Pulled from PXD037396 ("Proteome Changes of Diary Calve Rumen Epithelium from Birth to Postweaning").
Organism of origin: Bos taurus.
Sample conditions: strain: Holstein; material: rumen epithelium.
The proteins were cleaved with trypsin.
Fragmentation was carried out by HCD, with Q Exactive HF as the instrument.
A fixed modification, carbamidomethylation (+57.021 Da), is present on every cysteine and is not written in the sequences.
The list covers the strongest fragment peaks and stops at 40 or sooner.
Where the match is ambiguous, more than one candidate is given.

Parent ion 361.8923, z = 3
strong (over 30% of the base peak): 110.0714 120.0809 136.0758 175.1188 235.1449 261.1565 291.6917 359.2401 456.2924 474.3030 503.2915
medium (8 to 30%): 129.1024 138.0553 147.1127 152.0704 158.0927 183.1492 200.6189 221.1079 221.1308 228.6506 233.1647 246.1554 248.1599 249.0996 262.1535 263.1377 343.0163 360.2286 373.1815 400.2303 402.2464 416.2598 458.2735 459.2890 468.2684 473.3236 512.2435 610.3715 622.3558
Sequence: RKDPLIVSR
Probability correct: 0.98
Could also be: none in contention
Calculated monoisotopic mass: 1082.6560 Da
Precursor error: -0.9 ppm
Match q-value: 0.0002
Order not shown by the fragments: R1-D3, P4-L5, I6-V7
Fragment annotation: {"175.1188": "y1 +R", "262.1535": "y2 +S", "474.3030": "y4 +IV", "400.2303": "b3 +RKD", "200.6189": "b3 2+", "610.3715": "b5 +PL", "158.0927": "y1-NH3", "456.2924": "y4-H2O", "228.6506": "y4-H2O 2+"}